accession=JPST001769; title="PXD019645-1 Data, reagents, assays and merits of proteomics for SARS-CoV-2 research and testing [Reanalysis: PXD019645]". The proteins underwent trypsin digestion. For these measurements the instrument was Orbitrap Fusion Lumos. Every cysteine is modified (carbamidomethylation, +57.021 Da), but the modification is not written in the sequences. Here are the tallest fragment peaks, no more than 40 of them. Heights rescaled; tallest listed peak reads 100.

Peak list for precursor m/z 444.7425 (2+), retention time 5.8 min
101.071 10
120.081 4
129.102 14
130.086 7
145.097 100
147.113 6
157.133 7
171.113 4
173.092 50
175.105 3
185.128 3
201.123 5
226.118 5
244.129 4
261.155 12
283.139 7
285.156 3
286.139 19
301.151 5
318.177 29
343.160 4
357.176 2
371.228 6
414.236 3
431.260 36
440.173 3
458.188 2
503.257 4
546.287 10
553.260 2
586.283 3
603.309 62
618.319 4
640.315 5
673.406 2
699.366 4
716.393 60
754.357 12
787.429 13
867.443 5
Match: TALGDIGNK
Chance of being right: 0.99
PTMs: none | Monoisotopic mass: 887.4712 Da | Precursor error: -0.9 ppm | Backbone bonds with an ion: 8 of 8 | Observed mass: 887.470 Da
Assigned peaks: {"y1-H2O": 129.102, "y1-NH3": 130.086, "a2": 145.097, "y1": 147.113, "internal-AL-CO": 157.133, "internal-LG": 171.113, "b2": 173.092, "internal-AL": 185.128, "y2-NH3": 244.129, "y2": 261.155, "internal-IGN": 285.156, "internal-LGD": 286.139, "y3-NH3": 301.151, "y3": 318.177, "internal-GDIG": 343.160, "internal-ALGD": 357.176, "y4-NH3": 414.236, "y4": 431.260, "y5": 546.287, "y6-NH3": 586.283, "y6": 603.309, "y7-NH3": 699.366, "y7": 716.393, "y8": 787.429}